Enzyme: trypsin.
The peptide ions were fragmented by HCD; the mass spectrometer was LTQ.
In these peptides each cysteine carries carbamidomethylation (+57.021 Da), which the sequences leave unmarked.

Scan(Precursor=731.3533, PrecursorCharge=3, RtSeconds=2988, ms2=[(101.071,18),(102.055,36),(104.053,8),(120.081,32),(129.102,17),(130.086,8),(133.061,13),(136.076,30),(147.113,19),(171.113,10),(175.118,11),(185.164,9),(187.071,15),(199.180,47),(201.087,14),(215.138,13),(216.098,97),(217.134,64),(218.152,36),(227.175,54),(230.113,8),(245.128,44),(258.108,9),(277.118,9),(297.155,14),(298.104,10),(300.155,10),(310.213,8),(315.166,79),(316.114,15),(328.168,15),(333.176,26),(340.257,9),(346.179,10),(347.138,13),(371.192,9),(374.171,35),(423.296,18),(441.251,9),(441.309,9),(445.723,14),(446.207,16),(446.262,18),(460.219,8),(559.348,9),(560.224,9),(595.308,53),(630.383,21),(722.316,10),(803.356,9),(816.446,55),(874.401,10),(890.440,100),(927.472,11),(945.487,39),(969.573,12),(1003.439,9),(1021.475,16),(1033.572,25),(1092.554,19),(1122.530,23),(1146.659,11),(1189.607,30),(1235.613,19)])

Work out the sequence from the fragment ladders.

The neutral mass of the precursor (m/z 731.3533, 3+) is 2191.038 Da.

y ions read from the C-terminal end; the starting point is water plus a proton (19.018):
y1 147.113: +128.095 = K
y2 218.152: +71.039 = A
y3 333.176: +115.024 = D
y4 446.262: +113.086 = L/I
y5 559.348: +113.086 = L/I
y6 630.383: +71.035 = A
y ion 816.446: +186.063 = a gap, perhaps W, or A + D, or E + G
y ion 945.487: +129.041 = E
y ion 1092.554: +147.067 = F
y ion 1189.607: +97.053 = P
Step from the final y ion to the whole peptide (MH+): 1002.44 = residues not identified by this step

b ladder, starting at 1.007 for a proton, read from the N-terminus:
b ion 315.166: +314.159 = a gap, perhaps K + W
b ion 446.207: +131.041 = M
b ion 803.356: +357.149 = residues not identified by this step
b ion 874.401: +71.045 = A
b ion 1003.439: +129.038 = E

These steps get as far as [314.159]M[357.149]AEPFE[186.063]ALLDAK, leaving the gaps open. L is written for L/I.

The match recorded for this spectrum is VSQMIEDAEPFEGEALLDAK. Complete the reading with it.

VSQ accounts for the 314.159 gap (calc. 314.159).
IED accounts for the 357.149 gap (calc. 357.154).
GE accounts for the 186.063 gap (calc. 186.064).
Whole peptide: calculated 2191.035 Da, measured 2191.038.

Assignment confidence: firm, 99%
Fragment matches:
101.071,imm(Q)
102.055,imm(E)
104.053,imm(M)
120.081,imm(F)
129.102,y1-H2O
130.086,y1-NH3
147.113,y1
218.152,y2
258.108,int. GEA
297.155,b3-H2O
298.104,int. EDA-H2O
300.155,int. LDA
315.166,b3
316.114,int. EDA
333.176,y3
347.138,int. SQM
371.192,int. GEAL
374.171,int. EPF
446.207,b4
446.262,y4
460.219,int. SQMI
559.348,y5
595.308,y11 2+
630.383,y6
803.356,b7
816.446,y8
874.401,b8
927.472,y9-H2O
945.487,y9
1003.439,b9
1092.554,y10
1189.607,y11